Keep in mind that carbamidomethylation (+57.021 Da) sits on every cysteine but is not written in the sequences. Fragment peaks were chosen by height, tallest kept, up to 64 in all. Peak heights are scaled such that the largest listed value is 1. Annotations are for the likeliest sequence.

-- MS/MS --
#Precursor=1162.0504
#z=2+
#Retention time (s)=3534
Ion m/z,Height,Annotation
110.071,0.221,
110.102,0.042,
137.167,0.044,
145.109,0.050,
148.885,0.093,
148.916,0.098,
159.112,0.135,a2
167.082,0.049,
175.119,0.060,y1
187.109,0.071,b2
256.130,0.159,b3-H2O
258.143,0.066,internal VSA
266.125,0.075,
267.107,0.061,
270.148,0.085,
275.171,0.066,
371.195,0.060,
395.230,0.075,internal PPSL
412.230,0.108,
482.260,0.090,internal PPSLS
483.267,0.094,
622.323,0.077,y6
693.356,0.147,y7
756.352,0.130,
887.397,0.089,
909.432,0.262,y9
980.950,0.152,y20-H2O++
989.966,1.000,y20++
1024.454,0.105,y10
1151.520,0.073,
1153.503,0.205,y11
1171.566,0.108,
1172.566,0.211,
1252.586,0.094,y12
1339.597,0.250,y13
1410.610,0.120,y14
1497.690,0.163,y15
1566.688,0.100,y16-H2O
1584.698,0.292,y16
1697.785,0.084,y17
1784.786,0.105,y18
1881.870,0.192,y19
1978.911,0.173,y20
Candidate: SVSAPPSLSSASVEDSEASSVSSR [almost certain]
Modifications: none
Elemental formula: C93H155N27O42
Theoretical neutral mass: 2322.0823 Da
Backbone bonds with an ion: 16 of 23
Species: Toxoplasma gondii
Measured neutral mass: 2322.086 Da

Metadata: Source species: Toxoplasma gondii ME49. Sample conditions: strain: ME49; extract: in-gel tryptic digest. Protease used: trypsin. MS used: Orbitrap Eclipse.